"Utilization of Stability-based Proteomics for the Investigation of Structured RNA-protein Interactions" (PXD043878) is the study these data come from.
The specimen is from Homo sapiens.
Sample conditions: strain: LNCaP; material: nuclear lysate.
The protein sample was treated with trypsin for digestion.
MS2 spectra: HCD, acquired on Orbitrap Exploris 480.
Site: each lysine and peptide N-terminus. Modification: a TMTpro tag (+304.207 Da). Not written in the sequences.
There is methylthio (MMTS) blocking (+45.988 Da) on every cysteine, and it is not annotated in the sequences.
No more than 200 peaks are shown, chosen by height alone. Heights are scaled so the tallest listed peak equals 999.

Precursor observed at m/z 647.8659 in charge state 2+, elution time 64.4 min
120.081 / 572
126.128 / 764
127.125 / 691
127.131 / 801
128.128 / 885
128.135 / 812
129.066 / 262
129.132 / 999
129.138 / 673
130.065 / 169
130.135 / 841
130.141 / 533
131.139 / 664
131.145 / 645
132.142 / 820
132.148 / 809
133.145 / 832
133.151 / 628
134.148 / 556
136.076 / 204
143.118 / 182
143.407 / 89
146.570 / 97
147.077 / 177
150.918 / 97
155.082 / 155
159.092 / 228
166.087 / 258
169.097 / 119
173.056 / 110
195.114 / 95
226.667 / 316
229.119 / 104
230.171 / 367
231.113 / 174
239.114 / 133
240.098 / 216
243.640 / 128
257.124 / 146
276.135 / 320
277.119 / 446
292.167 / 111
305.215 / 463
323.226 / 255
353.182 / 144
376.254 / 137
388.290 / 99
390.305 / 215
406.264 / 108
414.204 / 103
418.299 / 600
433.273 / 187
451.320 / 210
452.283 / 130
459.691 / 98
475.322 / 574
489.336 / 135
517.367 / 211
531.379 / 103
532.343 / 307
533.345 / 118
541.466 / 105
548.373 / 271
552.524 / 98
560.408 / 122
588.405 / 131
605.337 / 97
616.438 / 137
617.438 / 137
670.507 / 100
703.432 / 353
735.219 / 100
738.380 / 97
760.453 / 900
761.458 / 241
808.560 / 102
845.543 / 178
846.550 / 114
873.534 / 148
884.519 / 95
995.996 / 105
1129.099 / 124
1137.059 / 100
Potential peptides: {"IGIDGIQQF": "secure, 99%"}
Modifications: only the fixed ones
Formula: C53[13C]7H96N12[15N]2O17
Calculated monoisotopic mass: 1293.7253 Da
Precursor error: -6.2 ppm
Explained intensity: 70%
Backbone bonds with an ion: 7 of 8
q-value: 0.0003
Source protein: DCN1-like protein 1 (DCUN1D1, Q96GG9)
Location: 81-89
Species: Homo sapiens
Measured neutral mass: 1293.717 Da
Residues whose order the peaks leave open: none
Assigned peaks:
120.081  imm F
126.128  reporter
127.125  reporter
127.131  reporter
128.128  reporter
128.135  reporter
129.132  reporter
129.138  reporter
130.135  reporter
130.141  reporter
131.139  reporter
131.145  reporter
132.142  reporter
132.148  reporter
133.145  reporter
133.151  reporter
134.148  reporter
166.087  y1
276.135  y2-H2O
277.119  y2-NH3
305.215  cleaved tag
390.305  a1
418.299  b1
475.322  b2
560.408  a3
588.405  b3
703.432  b4
760.453  b5
761.458  b5 iso1
845.543  a6
846.550  a6 iso1
873.534  b6